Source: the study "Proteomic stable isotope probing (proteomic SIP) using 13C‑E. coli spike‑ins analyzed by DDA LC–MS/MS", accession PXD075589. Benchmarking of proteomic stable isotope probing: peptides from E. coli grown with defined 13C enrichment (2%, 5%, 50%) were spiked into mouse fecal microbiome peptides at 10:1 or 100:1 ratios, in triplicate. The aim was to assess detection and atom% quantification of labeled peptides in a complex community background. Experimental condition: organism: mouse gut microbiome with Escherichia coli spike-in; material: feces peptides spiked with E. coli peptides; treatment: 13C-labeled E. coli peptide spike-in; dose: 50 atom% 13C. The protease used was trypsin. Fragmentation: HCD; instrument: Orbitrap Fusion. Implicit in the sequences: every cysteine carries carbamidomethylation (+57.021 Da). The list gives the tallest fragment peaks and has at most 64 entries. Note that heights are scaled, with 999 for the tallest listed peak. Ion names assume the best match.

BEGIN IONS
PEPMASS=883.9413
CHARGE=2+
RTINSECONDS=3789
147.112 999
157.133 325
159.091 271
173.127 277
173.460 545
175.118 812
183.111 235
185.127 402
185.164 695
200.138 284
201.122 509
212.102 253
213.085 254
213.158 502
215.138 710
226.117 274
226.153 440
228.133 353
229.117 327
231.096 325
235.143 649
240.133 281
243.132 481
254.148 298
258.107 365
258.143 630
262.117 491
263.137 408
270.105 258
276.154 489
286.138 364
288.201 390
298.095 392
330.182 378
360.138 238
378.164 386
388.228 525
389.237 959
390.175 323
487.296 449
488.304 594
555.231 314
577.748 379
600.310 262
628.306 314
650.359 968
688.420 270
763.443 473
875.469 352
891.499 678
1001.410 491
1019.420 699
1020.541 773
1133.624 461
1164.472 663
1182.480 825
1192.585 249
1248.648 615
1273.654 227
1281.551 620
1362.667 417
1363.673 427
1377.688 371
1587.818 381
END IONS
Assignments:
y1 175.12
b2 262.12
y3 388.23
b3 390.18
y4 487.30
y5 650.36
y6 763.44
y7 891.50
y8 1020.54
y9 1133.62
y10 1248.65
y11 1377.69
Putative peptide: FNQEDLEQIYVNVR
ID confidence: 0.99
Runners-up: nothing close
Mods: none
Elemental formula: C78H119N21O26
Backbone bonds with an ion: 11 of 13
Order taken from the database: F1-N2, N12-V13
Apparently also in the isolation window: VYDLHGSCSYVLASVCHPKPGDEEFSIVLEK (4+), giving y1 147.11, b2 263.14, y2 276.15, b3 378.16, y3 389.24, y4 488.30, b5 628.31, y6 688.42, b9 1019.42, b10 1182.48, b11 1281.55, y12 1362.67, y14 1587.82